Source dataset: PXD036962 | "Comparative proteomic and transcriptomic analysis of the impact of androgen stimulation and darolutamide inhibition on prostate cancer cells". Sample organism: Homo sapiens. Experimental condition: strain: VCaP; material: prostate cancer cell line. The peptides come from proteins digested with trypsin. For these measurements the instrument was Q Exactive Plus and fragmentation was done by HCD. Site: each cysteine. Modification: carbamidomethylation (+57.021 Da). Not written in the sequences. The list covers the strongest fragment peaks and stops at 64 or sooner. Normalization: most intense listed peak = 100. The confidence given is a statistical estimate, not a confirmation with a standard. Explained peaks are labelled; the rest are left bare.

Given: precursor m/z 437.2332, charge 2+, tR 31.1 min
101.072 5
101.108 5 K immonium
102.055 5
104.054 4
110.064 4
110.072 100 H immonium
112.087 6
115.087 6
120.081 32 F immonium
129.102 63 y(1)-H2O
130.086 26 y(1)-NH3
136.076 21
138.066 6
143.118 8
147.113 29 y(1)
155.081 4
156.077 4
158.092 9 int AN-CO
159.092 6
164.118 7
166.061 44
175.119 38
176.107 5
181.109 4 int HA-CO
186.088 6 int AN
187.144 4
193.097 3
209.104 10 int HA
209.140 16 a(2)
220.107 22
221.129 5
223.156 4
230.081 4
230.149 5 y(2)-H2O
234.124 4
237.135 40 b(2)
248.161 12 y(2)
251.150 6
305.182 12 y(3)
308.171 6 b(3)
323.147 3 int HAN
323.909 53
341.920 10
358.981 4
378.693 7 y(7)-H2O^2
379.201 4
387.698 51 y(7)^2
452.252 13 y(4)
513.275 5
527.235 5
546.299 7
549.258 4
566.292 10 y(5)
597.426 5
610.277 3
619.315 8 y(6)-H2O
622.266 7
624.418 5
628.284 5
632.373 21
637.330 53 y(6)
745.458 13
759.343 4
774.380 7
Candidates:
1. VHANFGTK	very strong
Formula: C39H60N12O11; Calculated mass: 872.4505 Da; Precursor mass error: +1.6 ppm; Cleavages seen: 7 of 7; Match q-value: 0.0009; Protein match: Transferrin receptor protein 1 (TFRC, P02786); Taxon: Homo sapiens; Neutral mass: 872.452 Da